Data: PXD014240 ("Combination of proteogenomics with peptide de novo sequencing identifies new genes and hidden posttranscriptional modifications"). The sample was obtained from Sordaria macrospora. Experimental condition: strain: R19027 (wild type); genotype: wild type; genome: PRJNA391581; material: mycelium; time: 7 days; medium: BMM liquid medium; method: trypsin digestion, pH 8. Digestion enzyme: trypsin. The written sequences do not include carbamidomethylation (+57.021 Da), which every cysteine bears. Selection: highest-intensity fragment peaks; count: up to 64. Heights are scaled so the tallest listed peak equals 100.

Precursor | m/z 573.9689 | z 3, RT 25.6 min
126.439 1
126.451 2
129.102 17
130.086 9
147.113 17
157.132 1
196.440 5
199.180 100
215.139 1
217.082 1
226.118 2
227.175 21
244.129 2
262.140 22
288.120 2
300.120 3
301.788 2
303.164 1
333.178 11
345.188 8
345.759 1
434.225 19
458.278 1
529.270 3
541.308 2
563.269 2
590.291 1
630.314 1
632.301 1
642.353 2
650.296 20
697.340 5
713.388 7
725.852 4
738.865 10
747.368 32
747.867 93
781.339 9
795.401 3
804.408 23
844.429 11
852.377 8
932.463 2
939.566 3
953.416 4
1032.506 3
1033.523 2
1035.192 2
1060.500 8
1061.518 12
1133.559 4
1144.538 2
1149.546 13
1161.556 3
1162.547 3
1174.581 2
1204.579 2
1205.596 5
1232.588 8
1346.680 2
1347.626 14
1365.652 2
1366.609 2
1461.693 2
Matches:
* IITSRPVTAMSETADK [99%]
Modifications: none; Elemental formula: C72H126N20O26S; Mass error: -1.4 ppm; Matched intensity: 55%; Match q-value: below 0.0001; From protein: Amine oxidase domain-containing protein (SMACR_03182, A0A8S9A187); Location: 326-341; Organism: Sordaria macrospora; Residues whose order the peaks leave open: T3-R5, P6-V7
Fragment annotation:
126.439 1 unassigned
126.451 2 unassigned
129.102 17 y(1)-H2O
130.086 9 y(1)-NH3
147.113 17 y(1)
157.132 1 unassigned
196.440 5 unassigned
199.180 100 a(2)
215.139 1 IT internal
217.082 1 SE internal
226.118 2 unassigned
227.175 21 b(2)
244.129 2 y(2)-H2O
262.140 22 y(2)
288.120 2 TAD internal
300.120 3 unassigned
301.788 2 unassigned
303.164 1 unassigned
333.178 11 y(3)
345.188 8 TSR internal
345.759 1 unassigned
434.225 19 y(4)
458.278 1 unassigned
529.270 3 unassigned
541.308 2 unassigned
563.269 2 y(5)
590.291 1 unassigned
630.314 1 unassigned
632.301 1 unassigned
642.353 2 unassigned
650.296 20 y(6)
697.340 5 unassigned
713.388 7 unassigned
725.852 4 unassigned
738.865 10 unassigned
747.368 32 y(14)^2
747.867 93 unassigned
781.339 9 y(7)
795.401 3 y(15)-NH3^2
804.408 23 unassigned
844.429 11 unassigned
852.377 8 y(8)
932.463 2 unassigned
939.566 3 b(9)
953.416 4 y(9)
1032.506 3 unassigned
1033.523 2 unassigned
1035.192 2 unassigned
1060.500 8 unassigned
1061.518 12 unassigned
1133.559 4 unassigned
1144.538 2 unassigned
1149.546 13 y(11)
1161.556 3 unassigned
1162.547 3 unassigned
1174.581 2 unassigned
1204.579 2 unassigned
1205.596 5 unassigned
1232.588 8 unassigned
1346.680 2 unassigned
1347.626 14 unassigned
1365.652 2 unassigned
1366.609 2 unassigned
1461.693 2 unassigned